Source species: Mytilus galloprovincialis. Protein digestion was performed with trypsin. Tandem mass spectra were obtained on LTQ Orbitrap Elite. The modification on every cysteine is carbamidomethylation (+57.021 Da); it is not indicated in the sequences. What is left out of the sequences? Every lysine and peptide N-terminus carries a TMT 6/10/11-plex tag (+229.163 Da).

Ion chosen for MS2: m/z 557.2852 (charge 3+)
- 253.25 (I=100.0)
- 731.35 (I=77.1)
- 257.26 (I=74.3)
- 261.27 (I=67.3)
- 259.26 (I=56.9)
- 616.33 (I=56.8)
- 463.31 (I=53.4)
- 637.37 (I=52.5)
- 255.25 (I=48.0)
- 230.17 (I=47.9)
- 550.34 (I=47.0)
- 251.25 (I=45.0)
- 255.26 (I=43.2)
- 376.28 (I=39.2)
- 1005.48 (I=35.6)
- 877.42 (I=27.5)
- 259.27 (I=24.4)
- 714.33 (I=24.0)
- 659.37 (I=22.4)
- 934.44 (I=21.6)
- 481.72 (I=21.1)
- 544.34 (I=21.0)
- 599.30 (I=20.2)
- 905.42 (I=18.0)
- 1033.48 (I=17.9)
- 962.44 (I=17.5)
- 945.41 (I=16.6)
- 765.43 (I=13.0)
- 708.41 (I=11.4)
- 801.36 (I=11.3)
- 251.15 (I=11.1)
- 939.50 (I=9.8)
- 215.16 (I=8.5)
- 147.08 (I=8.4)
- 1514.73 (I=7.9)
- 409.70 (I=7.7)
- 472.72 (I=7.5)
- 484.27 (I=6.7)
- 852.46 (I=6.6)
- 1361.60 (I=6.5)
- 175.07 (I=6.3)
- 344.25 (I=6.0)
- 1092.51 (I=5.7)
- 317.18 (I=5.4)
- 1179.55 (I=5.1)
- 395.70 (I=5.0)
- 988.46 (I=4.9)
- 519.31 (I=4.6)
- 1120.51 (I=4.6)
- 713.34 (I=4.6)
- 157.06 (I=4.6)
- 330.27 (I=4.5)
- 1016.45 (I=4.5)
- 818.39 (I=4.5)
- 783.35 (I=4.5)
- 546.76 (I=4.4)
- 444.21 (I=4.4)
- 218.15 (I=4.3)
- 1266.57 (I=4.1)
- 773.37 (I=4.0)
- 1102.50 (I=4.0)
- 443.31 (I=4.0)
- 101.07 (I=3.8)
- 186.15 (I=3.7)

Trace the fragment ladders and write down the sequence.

The precursor ion (m/z 557.2852, charge 3+) has a neutral mass of 1668.834 Da.

y-ion ladder, read starting at the C-terminus, from H2O plus a proton (19.018):
y1 376.28: +357.26 = K(+229.16)
y2 463.31: +87.03 = S
y3 550.34: +87.03 = S
y4 637.37: +87.03 = S
y5 708.41: +71.04 = A
y6 765.43: +57.02 = G
y7 852.46: +87.03 = S
y8 939.50: +87.04 = S
From the end of the y ladder to the whole peptide (MH+): 730.34 = an unassigned stretch

b-ion series, N-terminus onward, starting at 1.007 (a proton):
b ion 616.33: +615.32 = an unassigned stretch
b ion 731.35: +115.02 = D
b ion 818.39: +87.04 = S
b ion 905.42: +87.03 = S
b ion 962.44: +57.02 = G
b ion 1033.48: +71.04 = A
b ion 1120.51: +87.03 = S
How far from the last b ion to MH+ minus water? 531.32 = an unassigned stretch

Combined: <615.32>DSSGASSSK. These steps give only the mass of each gap.

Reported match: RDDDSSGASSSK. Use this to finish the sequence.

615.32: (tmt)-RDD, 615.318 by calculation
Total: 1668.832 Da calculated, 1668.834 Da from the precursor.

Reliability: very high, 99%
Marked peaks: {"int SS-28": 147.08, "int SS-18": 157.06, "int SS": 175.07, "intact tag": 230.17, "b2(2+)": 251.15, "y1": 376.28, "b5(2+)": 409.70, "b6-18(2+)": 444.21, "y2": 463.31, "b7-18(2+)": 472.72, "b7(2+)": 481.72, "b2-17": 484.27, "y3": 550.34, "b3-17": 599.30, "b3": 616.33, "y4": 637.37, "y5": 708.41, "b4-18": 713.34, "b4-17": 714.33, "b4": 731.35, "y6": 765.43, "b5-17": 801.36, "b5": 818.39, "y7": 852.46, "a6": 877.42, "b6": 905.42, "a7": 934.44, "y8": 939.50, "b7-17": 945.41, "b7": 962.44, "a8": 1005.48, "b8-17": 1016.45, "b8": 1033.48, "a9": 1092.51, "b9-18": 1102.50, "b9": 1120.51, "y11-18": 1266.57}